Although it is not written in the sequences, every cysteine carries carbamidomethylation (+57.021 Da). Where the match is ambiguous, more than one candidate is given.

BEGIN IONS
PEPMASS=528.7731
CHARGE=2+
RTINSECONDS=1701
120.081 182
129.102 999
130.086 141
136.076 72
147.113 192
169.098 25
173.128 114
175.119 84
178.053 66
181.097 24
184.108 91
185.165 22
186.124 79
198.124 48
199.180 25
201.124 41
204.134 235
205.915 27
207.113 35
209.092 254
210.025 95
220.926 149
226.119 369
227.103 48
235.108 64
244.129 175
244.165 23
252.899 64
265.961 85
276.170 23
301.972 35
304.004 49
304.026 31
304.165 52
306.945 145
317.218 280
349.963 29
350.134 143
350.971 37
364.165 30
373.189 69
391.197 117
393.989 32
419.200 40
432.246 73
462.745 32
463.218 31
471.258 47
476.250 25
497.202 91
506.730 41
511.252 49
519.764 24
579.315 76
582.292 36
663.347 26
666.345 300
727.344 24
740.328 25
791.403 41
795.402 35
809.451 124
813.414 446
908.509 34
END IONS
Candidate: DKFSFDLGK
Est. probability: 0.99
PTMs: none | Chemical formula: C49H73N11O15 | Share of listed intensity explained: 66% | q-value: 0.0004 | Protein's organism: Homo sapiens
Identified fragments: 120.08 is imm. F, 129.10 is y1-H2O, 130.09 is y1-NH3, 147.11 is y1, 186.12 is y2-H2O, 204.13 is y2, 207.11 is FS-CO internal, 226.12 is b2-H2O, 227.10 is b2-NH3, 235.11 is FS internal, 244.13 is b2, 276.17 is KF internal, 317.22 is y3, 350.13 is SFD internal, 373.19 is b3-H2O, 391.20 is b3, 432.25 is y4, 462.75 is y8-NH3²⁺, 463.22 is SFDL internal, 471.26 is y8²⁺, 497.20 is FSFD internal, 519.76 is prec-H2O²⁺, 579.32 is y5, 666.35 is y6, 740.33 is b6, 795.40 is y7-H2O, 813.41 is y7

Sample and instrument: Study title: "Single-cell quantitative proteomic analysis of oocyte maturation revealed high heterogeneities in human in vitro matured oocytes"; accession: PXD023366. Taxonomy: Homo sapiens. Conditions of this sample: material: oocyte (single cell); time: metaphase II; treatment: in vivo maturation. The peptides come from proteins digested with trypsin. Mass spectrometer Q Exactive HF, fragmentation HCD.